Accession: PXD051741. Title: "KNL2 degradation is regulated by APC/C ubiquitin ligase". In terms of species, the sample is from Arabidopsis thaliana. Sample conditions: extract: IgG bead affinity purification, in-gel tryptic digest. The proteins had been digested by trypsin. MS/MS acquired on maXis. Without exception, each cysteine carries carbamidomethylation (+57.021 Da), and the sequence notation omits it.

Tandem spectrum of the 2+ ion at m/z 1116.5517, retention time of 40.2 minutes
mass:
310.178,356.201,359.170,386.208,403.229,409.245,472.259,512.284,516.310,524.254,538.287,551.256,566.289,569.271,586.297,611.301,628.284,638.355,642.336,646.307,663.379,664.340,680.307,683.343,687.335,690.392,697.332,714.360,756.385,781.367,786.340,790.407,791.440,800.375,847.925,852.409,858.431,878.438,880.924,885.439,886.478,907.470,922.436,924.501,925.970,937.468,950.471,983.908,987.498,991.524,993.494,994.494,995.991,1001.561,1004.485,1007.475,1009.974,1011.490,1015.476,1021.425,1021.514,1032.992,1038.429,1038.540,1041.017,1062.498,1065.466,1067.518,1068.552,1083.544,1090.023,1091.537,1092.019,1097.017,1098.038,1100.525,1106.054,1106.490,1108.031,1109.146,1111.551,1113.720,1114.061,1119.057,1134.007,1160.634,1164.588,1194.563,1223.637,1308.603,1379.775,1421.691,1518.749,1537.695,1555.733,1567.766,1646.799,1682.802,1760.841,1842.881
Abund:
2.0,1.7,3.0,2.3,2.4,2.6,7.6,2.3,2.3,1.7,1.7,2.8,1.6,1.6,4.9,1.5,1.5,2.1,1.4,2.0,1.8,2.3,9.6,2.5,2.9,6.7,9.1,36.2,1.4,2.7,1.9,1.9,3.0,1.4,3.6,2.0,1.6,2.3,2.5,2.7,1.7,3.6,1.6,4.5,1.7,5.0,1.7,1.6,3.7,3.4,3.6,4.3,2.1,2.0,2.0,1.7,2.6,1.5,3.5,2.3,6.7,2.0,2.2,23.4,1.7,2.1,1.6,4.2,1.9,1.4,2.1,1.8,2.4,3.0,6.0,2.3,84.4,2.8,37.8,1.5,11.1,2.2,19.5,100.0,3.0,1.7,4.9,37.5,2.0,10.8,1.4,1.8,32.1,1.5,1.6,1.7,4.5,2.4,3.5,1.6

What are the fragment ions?
310.18 y2; 359.17 b3; 409.25 y3; 472.26 b4; 538.29 y4; 566.29 int PLNPSG; 569.27 b5-NH3; 586.30 b5; 697.33 b6-NH3; 714.36 b6; 781.37 y6; 852.41 y7; 880.92 y16^2; 907.47 b8-NH3; 924.50 b8; 937.47 y17^2; 994.49 y18^2; 1021.51 b9-NH3; 1038.54 b9; 1108.03 precursor-NH3^2; 1194.56 y11; 1308.60 y12; 1421.69 y13; 1518.75 y14; 1646.80 y15; 1760.84 y16

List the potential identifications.
* MLNLNQPLNPSGTANEEVYK | 99%

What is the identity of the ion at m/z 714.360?
At m/z 714.360 the ion is b6, which denotes the first 6 residues (MLNLNQ), charge 1+.

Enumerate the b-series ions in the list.
b3, b4, b5, b6, b8 and b9.